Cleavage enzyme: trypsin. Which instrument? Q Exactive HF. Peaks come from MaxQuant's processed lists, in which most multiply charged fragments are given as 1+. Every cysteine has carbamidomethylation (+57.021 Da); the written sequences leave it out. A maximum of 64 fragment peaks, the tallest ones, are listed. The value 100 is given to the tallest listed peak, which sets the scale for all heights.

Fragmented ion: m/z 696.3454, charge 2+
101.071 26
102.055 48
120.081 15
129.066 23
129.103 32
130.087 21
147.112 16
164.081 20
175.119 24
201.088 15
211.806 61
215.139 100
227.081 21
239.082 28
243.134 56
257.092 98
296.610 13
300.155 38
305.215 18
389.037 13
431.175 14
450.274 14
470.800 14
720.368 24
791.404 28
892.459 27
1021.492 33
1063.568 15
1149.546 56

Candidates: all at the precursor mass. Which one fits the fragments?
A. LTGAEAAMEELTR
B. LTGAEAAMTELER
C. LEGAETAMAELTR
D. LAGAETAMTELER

Which one? C, LEGAETAMAELTR. Matches (b and y ions) = 2 for A, 2 for B, 8 for C and 1 for D.

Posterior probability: 0.99
Ion assignments: y(1) 175.119, y(6) 720.368, y(7) 791.404, y(8) 892.459, y(9) 1021.492, y(11) 1149.546, b(2) 243.134, b(3) 300.155, a(2) 215.139, internal-GA-CO 101.071, internal-GA 129.066, internal-AE 201.088, imm E 102.055